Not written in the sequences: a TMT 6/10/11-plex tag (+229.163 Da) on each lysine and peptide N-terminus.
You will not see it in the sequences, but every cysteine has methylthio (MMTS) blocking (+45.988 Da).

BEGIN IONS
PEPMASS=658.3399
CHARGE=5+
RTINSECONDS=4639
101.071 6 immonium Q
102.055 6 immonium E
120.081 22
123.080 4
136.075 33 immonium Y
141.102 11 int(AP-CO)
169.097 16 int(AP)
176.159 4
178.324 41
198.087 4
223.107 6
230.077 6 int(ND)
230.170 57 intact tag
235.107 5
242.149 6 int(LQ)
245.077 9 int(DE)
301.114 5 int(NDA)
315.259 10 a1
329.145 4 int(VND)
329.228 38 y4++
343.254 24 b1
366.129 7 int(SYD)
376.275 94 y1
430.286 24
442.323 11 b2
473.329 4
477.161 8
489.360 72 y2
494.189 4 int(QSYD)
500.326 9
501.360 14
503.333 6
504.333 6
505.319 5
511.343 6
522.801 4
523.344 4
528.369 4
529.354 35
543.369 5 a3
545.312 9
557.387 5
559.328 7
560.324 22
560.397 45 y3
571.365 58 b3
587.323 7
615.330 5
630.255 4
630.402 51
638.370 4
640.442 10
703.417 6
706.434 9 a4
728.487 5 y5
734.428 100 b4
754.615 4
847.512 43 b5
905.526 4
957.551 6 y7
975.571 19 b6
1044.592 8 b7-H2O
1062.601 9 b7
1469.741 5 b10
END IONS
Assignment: IVEYLQSYDEITAM(ox)TGDGVNDAPALK - very high
PTMs: oxidation on M14
Molecular formula: C139[13C]8H233N31[15N]2O49S
Cleavages seen: 14 of 25
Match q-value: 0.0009
From protein: Sarcoplasmic/endoplasmic reticulum calcium ATPase 1 (Atp2a1, Q8R429)
Residues: 687-712

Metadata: The material is from Mus musculus. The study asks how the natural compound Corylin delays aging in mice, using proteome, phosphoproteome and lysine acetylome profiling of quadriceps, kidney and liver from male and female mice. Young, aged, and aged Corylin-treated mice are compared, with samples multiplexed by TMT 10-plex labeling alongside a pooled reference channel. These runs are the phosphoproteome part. Sample details: strain: C57BL/6J; material: quadriceps muscle; extract: TiO2 phosphopeptide enrichment (acetyl-lysine flow-through); sex: male; mixed groups: young, aged, aged + Corylin, pooled reference. The digest was prepared with trypsin. The peptides were measured on Orbitrap Fusion Lumos.